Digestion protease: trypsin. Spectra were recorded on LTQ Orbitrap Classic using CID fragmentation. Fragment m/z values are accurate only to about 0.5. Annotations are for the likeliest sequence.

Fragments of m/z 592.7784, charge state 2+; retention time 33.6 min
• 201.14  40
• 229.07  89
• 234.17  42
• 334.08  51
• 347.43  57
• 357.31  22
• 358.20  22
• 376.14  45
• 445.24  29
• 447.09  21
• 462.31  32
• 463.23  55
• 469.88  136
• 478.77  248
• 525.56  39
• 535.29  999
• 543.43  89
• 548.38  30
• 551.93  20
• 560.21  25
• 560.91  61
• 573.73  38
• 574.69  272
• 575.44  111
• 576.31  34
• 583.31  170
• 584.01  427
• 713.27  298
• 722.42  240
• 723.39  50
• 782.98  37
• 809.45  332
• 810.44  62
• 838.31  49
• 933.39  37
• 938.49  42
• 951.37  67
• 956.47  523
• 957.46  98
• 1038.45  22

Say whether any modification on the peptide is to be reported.
Yes, as follows: oxidation on M3.

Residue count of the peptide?
Number of residues: 10.

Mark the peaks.
ion	m/z
y2	234.17
y4	462.31
y6	722.42
y7	809.45
y8	956.47
y8 2+	478.77
y9 2+	543.43
b2	229.07
b3	376.14
b4	463.23
b5	560.21
b7	838.31
b8	951.37
b9	1038.45
y8-H2O	938.49
y8-H2O 2+	469.88
b3-H2O	358.20
b8-H2O	933.39
a2	201.14
precursor-H2O 2+	584.01
y8 isotope	957.46

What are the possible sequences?
  VEM[Oxidation]SPYDLSK (confidence 99%)

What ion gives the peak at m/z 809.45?
Ion y7 is the peak at m/z 809.45: the last 7 residues (SPYDLSK), charge 1+.

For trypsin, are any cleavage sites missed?
None were missed.

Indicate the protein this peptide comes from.
Translation initiation factor IF-1 (infA, Q8A498), residues 55 to 64.

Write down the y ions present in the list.
y2, y4, y6, y7, y8 and y9.